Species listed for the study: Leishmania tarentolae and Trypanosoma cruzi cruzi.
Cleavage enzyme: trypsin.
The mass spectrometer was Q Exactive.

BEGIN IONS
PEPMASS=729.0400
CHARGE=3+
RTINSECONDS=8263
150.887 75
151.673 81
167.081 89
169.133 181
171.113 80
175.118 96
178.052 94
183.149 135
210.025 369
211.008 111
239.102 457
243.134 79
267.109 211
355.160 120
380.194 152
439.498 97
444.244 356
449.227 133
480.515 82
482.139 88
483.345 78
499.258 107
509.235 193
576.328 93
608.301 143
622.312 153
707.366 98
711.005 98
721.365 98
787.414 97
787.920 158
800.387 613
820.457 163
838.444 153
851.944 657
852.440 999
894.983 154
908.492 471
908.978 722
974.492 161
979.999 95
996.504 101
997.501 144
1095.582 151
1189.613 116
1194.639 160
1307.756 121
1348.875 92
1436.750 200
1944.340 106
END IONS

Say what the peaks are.
239.102	y2
1189.613	y10
800.387	b7
449.227	b8(2+)
996.504	b9
1095.582	b10
1194.639	b11
1307.756	b12
1436.750	b13
787.414	b14(2+)
851.944	b15(2+)
908.492	b16(2+)
380.194	internal LEH
509.235	internal LEHE
787.920	b14(2+) isotope
852.440	b15(2+) isotope

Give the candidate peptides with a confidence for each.
TAIRDENPVVVLEHELMYG
Est. probability: 99%
Not ruled out: n/a